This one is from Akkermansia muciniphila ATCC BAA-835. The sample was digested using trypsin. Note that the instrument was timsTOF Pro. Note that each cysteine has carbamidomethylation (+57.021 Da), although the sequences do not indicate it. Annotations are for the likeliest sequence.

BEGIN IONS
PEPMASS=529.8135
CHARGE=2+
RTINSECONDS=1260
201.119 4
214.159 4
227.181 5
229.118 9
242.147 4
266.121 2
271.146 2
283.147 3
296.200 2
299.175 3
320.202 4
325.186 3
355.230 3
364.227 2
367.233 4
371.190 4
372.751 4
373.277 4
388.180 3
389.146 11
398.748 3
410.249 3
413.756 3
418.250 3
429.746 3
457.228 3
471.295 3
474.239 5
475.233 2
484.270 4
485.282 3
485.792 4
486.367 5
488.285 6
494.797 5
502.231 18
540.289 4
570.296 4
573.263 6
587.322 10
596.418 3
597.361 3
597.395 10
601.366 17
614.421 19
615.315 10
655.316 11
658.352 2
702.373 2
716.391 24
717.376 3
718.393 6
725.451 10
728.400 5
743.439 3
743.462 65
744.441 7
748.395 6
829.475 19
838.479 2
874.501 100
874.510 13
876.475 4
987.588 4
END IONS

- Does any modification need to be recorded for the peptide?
  No, none to report.

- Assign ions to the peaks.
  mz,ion
355.230,internal QLL
371.190,internal EQL
373.277,y(3)
389.146,internal MEQ
485.792,y(8)-NH3^2+
486.367,y(4)
502.231,internal LMEQ
573.263,b(5)
597.395,y(5)-NH3
614.421,y(5)
725.451,y(6)-H2O
743.462,y(6)
874.510,y(7)
987.588,y(8)

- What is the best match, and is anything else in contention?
  ALMEQLLLK, probability 99%

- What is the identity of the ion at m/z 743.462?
  The peak at m/z 743.462 is assigned to y(6), which represents the last 6 residues (EQLLLK), charge 1+.

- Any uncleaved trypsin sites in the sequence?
  It has none.